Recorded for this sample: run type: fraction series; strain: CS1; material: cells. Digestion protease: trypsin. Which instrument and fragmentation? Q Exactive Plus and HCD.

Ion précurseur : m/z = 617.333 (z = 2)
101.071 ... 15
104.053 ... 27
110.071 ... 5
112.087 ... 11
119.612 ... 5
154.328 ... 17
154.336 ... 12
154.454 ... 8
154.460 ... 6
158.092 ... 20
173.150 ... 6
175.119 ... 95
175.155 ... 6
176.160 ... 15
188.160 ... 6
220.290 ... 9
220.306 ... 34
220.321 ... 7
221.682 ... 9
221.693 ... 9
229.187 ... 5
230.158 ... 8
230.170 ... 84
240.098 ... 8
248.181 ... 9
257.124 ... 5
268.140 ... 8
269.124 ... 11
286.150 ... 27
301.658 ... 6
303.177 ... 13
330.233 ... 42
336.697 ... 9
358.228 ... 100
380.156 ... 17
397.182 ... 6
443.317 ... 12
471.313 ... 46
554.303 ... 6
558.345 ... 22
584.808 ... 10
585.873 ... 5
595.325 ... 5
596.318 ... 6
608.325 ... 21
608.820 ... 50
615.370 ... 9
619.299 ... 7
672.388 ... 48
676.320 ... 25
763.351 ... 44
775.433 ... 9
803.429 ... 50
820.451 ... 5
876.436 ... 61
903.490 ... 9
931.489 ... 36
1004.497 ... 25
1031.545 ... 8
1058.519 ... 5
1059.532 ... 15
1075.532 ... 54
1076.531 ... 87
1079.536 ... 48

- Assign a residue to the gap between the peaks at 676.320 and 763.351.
  The step is 87.031; serine (S) has residue mass 87.032 and matches it.

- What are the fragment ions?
  101.071 (immonium Q); 104.053 (immonium M); 112.087 (immonium R-NH3); 158.092 (y1-NH3); 175.119 (y1); 230.170 (cleaved tag); 257.124 (int. QQ); 286.150 (y2-NH3); 303.177 (y2); 330.233 (a1); 358.228 (b1); 443.317 (a2); 471.313 (b2); 558.345 (b3); 608.325 (precursor-H2O++); 608.820 (precursor-NH3++); 615.370 (b4); 619.299 (y5); 672.388 (b5); 676.320 (y6); 763.351 (y7); 775.433 (a6); 803.429 (b6); 876.436 (y8); 903.490 (a7); 931.489 (b7)

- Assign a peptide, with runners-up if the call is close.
  [TMT6plex]-QLSGGMQQR [near certain, 99%]

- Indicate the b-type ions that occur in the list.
  b1, b2, b3, b4, b5, b6 and b7.